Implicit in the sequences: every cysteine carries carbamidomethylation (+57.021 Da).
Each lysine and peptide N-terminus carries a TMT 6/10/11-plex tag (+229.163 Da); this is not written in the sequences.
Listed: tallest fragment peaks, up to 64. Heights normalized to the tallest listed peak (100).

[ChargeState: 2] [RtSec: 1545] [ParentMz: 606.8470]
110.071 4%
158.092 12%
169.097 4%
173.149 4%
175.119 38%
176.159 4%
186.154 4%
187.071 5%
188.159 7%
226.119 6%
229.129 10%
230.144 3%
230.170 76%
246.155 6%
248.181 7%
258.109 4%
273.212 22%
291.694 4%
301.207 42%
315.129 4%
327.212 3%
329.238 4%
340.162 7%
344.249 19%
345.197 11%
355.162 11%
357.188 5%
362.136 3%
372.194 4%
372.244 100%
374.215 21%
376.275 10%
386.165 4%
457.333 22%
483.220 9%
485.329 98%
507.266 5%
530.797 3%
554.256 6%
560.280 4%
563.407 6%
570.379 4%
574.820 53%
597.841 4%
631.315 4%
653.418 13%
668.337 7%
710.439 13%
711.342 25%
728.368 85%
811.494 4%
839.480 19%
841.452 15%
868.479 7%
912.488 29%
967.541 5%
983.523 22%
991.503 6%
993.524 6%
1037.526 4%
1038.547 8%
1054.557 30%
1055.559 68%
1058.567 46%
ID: AAIPAGEQAR, 99%
PTMs: only the fixed ones
Chemical formula: C49[13C]4H90N15[15N]O16
Theoretical neutral mass: 1211.6825 Da
Backbone bonds with an ion: 9 of 9
Precursor neutral mass: 1211.679 Da
Annotation:
- b2, 372.244
- b3, 485.329
- y7, 728.368
- whole tag, 230.170
- b1, 301.207
- y1, 175.119
- y9, 912.488
- y7-NH3, 711.342
- a3, 457.333
- a1, 273.212
- y3, 374.215
- a2, 344.249
- b7, 839.480
- y8, 841.452
- b6, 710.439
- b5, 653.418
- y1-NH3, 158.092
- internal PAGE, 355.162
- y2-NH3, 229.129
- internal PAGEQ, 483.220
- y2, 246.155
- internal PAGEQA, 554.256
- internal PAG, 226.119
- internal GE, 187.071
- y3-NH3, 357.188
- b8, 967.541
- y6, 631.315
- internal AGEQ, 386.165
- internal GEQ, 315.129
- internal PA, 169.097
- y5, 560.280
- precursor-H2O++, 597.841
- internal EQ, 258.109

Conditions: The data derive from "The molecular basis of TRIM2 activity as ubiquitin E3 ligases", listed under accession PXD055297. Species in the dataset: Homo sapiens and Mus musculus. Conditions of this sample: method: TMT isobaric labelling, high pH reversed-phase fractionation, nanoLC-MS/MS DDA; fraction: fraction 7. Digest: trypsin. Spectra were acquired by HCD fragmentation.